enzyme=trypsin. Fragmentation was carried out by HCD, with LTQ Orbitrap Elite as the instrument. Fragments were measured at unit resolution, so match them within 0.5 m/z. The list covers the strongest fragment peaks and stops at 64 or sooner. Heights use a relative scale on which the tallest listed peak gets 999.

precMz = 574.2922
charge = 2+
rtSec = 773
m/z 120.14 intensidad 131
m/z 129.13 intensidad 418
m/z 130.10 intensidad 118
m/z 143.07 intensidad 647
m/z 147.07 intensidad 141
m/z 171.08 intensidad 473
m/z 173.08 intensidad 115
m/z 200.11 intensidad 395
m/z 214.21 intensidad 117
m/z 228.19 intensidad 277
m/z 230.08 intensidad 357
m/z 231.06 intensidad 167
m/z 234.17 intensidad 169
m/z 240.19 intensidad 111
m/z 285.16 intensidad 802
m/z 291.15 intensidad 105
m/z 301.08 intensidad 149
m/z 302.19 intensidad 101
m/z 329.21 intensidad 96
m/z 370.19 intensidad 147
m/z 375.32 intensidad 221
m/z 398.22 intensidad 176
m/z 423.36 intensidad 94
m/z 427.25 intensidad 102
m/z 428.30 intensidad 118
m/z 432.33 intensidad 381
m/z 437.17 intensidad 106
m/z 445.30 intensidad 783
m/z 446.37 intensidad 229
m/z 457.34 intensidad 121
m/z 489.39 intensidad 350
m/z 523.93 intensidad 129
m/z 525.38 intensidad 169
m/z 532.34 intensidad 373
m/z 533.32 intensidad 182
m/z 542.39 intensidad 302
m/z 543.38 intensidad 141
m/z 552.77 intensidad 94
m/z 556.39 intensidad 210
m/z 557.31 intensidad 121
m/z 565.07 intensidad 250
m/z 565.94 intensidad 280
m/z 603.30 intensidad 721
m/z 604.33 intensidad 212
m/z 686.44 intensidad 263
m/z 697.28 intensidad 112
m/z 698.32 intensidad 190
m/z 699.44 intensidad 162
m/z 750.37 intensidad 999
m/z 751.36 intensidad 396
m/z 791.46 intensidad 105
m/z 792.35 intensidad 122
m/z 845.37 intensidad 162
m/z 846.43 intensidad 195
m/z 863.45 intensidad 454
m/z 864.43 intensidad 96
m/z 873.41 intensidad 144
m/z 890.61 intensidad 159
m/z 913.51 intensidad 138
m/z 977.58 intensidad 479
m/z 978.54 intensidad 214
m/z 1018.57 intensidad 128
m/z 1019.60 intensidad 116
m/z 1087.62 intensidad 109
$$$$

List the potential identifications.
AVNIM[Oxidation]ASPGSGK
Est. probability: 99%

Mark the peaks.
147.07	y1+
291.15	y3+
445.30	y5+
532.34	y6+
603.30	y7+
750.37	y8+
863.45	y9+
432.33	y9++
977.58	y10+
489.39	y10++
171.08	b2+
285.16	b3+
398.22	b4+
129.13	y1-H2O+
427.25	y5-H2O+
846.43	y9-NH3+
686.44	b7-NH3+
143.07	a2+
370.19	a4+
446.37	y5+ iso1
604.33	y7+ iso1
751.36	y8+ iso1
864.43	y9+ iso1
978.54	y10+ iso1